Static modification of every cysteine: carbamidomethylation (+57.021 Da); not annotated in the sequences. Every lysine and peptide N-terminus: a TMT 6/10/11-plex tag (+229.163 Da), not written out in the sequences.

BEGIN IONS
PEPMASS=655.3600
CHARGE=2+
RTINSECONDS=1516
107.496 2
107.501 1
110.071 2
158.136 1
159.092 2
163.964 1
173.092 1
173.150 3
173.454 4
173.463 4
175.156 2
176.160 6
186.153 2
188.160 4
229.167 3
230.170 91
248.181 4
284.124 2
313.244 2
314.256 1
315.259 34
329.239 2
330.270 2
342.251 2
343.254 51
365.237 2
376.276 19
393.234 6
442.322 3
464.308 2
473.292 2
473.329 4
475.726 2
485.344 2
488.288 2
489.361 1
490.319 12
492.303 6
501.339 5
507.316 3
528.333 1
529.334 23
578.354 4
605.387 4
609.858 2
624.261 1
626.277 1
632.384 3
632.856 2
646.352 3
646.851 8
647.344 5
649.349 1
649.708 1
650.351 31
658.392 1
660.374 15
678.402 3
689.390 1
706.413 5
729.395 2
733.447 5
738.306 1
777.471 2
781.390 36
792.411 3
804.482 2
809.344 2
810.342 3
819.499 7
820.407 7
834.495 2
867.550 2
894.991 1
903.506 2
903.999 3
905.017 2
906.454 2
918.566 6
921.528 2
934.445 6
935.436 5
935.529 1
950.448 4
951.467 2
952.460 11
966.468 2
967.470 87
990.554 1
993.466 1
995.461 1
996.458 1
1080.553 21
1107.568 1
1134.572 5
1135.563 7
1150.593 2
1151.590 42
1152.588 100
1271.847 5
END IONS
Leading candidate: IWMCGGK (probable)
Elemental formula: C53[13C]8H98N12[15N]2O13S2; Calculated monoisotopic mass: 1308.7088 Da; Bonds covered: 5 of 6; Measured neutral mass: 1308.705 Da; Residues whose order the peaks leave open: none
Peaks accounted for: 159.092 (W immonium), 230.170 (intact tag), 315.259 (a(1)), 343.254 (b(1)), 376.276 (y(1)), 473.292 (y(3)-NH3), 475.726 (y(6)-NH3^2+), 490.319 (y(3)), 501.339 (a(2)), 529.334 (b(2)), 632.384 (a(3)), 646.352 (prec-H2O^2+), 646.851 (prec-NH3^2+), 650.351 (y(4)), 660.374 (b(3)), 781.390 (y(5)), 792.411 (a(4)), 820.407 (b(4)), 906.454 (a(6)), 934.445 (b(6)), 950.448 (y(6)-NH3), 967.470 (y(6))

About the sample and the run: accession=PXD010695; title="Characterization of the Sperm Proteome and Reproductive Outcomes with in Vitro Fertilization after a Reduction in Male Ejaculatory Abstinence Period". The sample analysed here came from Homo sapiens. Sperm proteins digested with trypsin; label-free LC-MS/MS proteomics and analysis of lysine modifications (trimethyl, butyryl, propionyl, malonyl). Experimental condition: material: sperm from semen; clinical group: normal. The protease used was trypsin. Precursors were fragmented using HCD; instrument: Orbitrap Fusion.